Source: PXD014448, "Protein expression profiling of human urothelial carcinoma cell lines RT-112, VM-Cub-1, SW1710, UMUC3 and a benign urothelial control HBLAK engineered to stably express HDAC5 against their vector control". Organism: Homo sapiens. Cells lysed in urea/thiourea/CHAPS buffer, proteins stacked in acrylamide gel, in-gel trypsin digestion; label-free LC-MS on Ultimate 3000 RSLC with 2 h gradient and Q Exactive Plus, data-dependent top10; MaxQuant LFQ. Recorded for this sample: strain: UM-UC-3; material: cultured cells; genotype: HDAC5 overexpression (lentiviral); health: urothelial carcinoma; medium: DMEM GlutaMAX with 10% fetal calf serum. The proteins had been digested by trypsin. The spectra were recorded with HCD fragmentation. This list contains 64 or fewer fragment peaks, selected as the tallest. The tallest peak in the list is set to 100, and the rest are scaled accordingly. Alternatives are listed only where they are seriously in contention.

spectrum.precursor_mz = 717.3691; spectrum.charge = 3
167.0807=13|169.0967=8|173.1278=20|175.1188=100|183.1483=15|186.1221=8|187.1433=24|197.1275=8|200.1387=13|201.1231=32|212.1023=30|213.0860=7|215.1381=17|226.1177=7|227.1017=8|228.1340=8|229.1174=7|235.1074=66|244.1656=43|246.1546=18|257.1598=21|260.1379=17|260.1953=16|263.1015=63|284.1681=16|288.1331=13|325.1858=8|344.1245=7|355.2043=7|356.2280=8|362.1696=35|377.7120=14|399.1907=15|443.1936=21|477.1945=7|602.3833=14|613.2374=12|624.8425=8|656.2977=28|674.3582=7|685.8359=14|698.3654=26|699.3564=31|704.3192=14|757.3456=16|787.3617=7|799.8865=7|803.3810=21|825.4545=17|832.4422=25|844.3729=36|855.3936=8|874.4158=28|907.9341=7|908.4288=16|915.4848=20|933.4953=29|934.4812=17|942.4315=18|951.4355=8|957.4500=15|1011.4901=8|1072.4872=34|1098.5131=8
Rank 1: [Carbamidomethyl]-LRGIEQAVQSHAVAEEEAR - 0.55
Fragment ions:
y1 175.1188
y2 246.1546
b6(2+) 377.7120
b12(2+) 674.3582
y6 704.3192
y7 803.3810
b7 825.4545
y8 874.4158
y9 1011.4901
y10 1098.5131